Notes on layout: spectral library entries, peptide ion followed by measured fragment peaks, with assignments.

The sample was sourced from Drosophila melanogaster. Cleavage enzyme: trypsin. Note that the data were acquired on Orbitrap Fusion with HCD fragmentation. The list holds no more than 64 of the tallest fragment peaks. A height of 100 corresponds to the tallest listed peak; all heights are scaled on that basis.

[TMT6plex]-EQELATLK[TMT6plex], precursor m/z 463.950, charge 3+
  616.3132 | 100 = b3
  376.2750 | 72 = y1
  487.2708 | 46 = b2
  588.3188 | 33 = a3
  489.3590 | 32 = y2
  729.3970 | 28 = b4
  590.4066 | 26 = y3
  359.2122 | 18 = b1
  230.1694 | 17 = tag ion
  187.1437 | 16 = internal TL-CO
  661.4431 | 14 = y4
  800.4348 | 12 = b5
  643.4328 | 10 = y4-H2O
  376.2419 | 9
  701.4011 | 7 = a4
  459.2761 | 7 = a2
  197.1283 | 5 = internal TL-H2O
  173.0918 | 4 = internal AT
  883.4709 | 4 = b6-H2O
  145.0969 | 4 = internal AT-CO
  331.2177 | 3 = a1
  600.3918 | 3
  227.9573 | 3
  241.0819 | 3
  230.1419 | 3
  772.4391 | 3 = a5
  215.1388 | 2 = internal TL
  341.2020 | 2
  268.1654 | 2
  572.3981 | 2 = y3-H2O
  268.1389 | 2
  110.0599 | 2
  291.1405 | 2
  470.2459 | 2 = b2-NH3
  254.1412 | 2
  240.1698 | 2
  112.1120 | 2
  169.1331 | 1
  489.3891 | 1
  141.1383 | 1
  598.3021 | 1 = b3-H2O
  359.2498 | 1 = y1-NH3
  157.1335 | 1
  258.1910 | 1
  486.2683 | 1
  155.0811 | 1 = internal AT-H2O
  546.3840 | 1
  173.1492 | 1
  176.1595 | 1
  1396.2378 | 1
  308.6604 | 1
  147.5431 | 1
  133.0978 | 1
  435.3154 | 1
  248.1793 | 1
  599.2857 | 1 = b3-NH3
  177.1011 | 1
  756.4406 | 1
  331.1938 | 1
Assignment confidence: high, 99%